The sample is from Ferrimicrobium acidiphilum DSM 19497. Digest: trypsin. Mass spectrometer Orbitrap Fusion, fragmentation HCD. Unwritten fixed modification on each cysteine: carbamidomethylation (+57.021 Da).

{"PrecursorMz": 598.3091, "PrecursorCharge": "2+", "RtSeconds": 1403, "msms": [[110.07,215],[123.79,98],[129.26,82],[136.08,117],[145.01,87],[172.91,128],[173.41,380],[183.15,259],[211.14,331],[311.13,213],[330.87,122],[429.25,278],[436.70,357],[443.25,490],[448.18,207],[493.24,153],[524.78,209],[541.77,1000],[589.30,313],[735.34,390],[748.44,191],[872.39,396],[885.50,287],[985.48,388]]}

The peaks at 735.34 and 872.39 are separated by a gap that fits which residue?
Gap 137.05: histidine (H), residue mass 137.06.

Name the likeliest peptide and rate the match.
LPIHSSIHYE
ID confidence: 99%
Other possibilities: none

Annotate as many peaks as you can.
311.13 y2, 448.18 y3, 735.34 y6, 872.39 y7, 436.70 y7²⁺, 985.48 y8, 493.24 y8²⁺, 541.77 y9²⁺, 211.14 b2, 748.44 b7, 885.50 b8, 443.25 b8²⁺, 524.78 b9²⁺, 183.15 a2, 589.30 p-H2O²⁺, 110.07 immonium H, 136.08 immonium Y

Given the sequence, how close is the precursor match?
Using the theoretical m/z of 598.3089, one obtains an error of +0.3 ppm.

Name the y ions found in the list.
y2, y3, y6, y7, y8 and y9.